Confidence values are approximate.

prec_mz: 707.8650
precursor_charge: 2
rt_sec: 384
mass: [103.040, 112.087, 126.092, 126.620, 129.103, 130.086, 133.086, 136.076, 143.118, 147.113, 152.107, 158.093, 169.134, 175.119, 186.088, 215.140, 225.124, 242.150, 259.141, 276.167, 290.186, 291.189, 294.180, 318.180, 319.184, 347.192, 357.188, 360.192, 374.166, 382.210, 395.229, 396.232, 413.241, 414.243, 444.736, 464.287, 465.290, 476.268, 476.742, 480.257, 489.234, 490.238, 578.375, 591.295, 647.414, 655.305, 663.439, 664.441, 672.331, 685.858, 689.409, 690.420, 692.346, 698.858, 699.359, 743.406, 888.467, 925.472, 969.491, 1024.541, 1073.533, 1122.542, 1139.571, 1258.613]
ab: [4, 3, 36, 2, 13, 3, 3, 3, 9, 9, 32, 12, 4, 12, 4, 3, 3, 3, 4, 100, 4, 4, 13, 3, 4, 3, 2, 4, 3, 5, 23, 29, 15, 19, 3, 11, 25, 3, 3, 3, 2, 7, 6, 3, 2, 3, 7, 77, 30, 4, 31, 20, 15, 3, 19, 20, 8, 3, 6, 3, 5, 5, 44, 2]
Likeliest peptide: RAETVDGK(+68.03)VDTR, 0.99
Formula: C58H99N19O22
Theoretical neutral mass: 1413.7212 Da
Precursor mass error: -4.1 ppm
Intensity explained: 35%
Backbone bonds with an ion: 7 of 11
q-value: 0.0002
Protein: Respiratory nitrate reductase 1 beta chain (narH, P11349)
Position in protein: 417-428
Taxon: Escherichia coli
Measured neutral mass: 1413.715 Da
Residues the ladder does not order: A2-E3, T4-D6, G7-K8
Identified fragments: 112.087: imm(R-NH3), 158.093: y1-NH3, 175.119: y1, 259.141: y2-NH3, 276.167: y2, 357.188: b3, 374.166: y3-NH3, 655.305: b6-NH3, 672.331: b6, 698.858: precursor-H2O++, 699.359: precursor-NH3++, 743.406: y6, 925.472: b8, 1024.541: b9, 1122.542: b10-NH3, 1139.571: b10, 1258.613: y11

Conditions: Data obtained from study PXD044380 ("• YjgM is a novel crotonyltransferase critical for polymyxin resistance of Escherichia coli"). Sample organism: Escherichia coli. Sample conditions: material: whole-cell protein; genotype: wild type; extract: crotonyl-lysine peptide enrichment. Protease used: trypsin. The instrument was Q Exactive, and the fragmentation method was HCD.